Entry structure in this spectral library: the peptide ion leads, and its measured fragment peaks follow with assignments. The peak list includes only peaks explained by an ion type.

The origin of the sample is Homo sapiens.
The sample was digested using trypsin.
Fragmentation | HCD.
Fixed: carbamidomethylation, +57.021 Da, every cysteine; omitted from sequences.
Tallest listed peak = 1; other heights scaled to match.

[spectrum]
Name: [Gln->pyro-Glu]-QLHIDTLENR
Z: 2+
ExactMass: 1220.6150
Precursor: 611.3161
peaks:
x=860.452, i=0.274, id=y7
x=747.364, i=0.696, id=y6
x=730.343, i=0.049, id=y6-NH3
x=691.336, i=0.038, id=b6
x=673.328, i=0.059, id=b6-H2O
x=632.337, i=0.392, id=y5
x=590.296, i=0.163, id=b5
x=531.287, i=0.130, id=y4
x=499.260, i=0.119, id=y8++
x=475.267, i=0.111, id=b4
x=447.273, i=0.136, id=a4
x=418.204, i=0.040, id=y3
x=362.183, i=1.000, id=b3
x=334.187, i=0.273, id=a3
x=289.163, i=0.260, id=y2
x=272.134, i=0.049, id=y2-NH3
x=251.150, i=0.036, id=LH internal
x=223.156, i=0.059, id=LH-CO internal
x=175.119, i=0.125, id=y1
x=158.093, i=0.024, id=y1-NH3
x=110.072, i=0.349, id=imm. H
How sure: confident, 99%